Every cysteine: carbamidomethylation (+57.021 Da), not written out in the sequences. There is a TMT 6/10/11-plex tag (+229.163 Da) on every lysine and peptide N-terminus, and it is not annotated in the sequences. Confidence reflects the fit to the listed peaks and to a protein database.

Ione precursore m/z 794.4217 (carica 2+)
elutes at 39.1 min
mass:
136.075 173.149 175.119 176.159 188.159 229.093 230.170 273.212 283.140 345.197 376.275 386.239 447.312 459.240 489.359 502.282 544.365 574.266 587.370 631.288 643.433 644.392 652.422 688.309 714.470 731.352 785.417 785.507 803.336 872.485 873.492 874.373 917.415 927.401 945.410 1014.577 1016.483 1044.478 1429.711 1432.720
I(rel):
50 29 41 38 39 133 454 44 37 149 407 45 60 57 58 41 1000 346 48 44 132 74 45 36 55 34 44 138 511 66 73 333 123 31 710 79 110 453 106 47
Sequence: DNDGGDAAVPAK (99%)
Modifications: only the fixed ones
Chemical formula: C61[13C]8H112N16[15N]2O24
Theoretical neutral mass: 1586.8306 Da
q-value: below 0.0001
Protein: Ribosomal L1 domain-containing protein CG13096 (CG13096, Q9VLK2)
Location: 584-595
Taxon: Drosophila melanogaster
Neutral mass: 1586.829 Da
Identified fragments: 230.17 (whole tag), 345.20 (b1), 376.28 (y1), 447.31 (y2), 459.24 (b2), 544.37 (y3), 574.27 (b3), 631.29 (b4), 643.43 (y4), 688.31 (b5), 714.47 (y5), 785.42 (precursor-H2O++), 785.51 (y6), 803.34 (b6), 874.37 (b7), 917.42 (a8), 927.40 (b8-H2O), 945.41 (b8), 1014.58 (y9), 1016.48 (a9), 1044.48 (b9)

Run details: Sample from Drosophila melanogaster. The digesting enzyme was trypsin. Fragmentation by HCD; spectra measured on Orbitrap Fusion.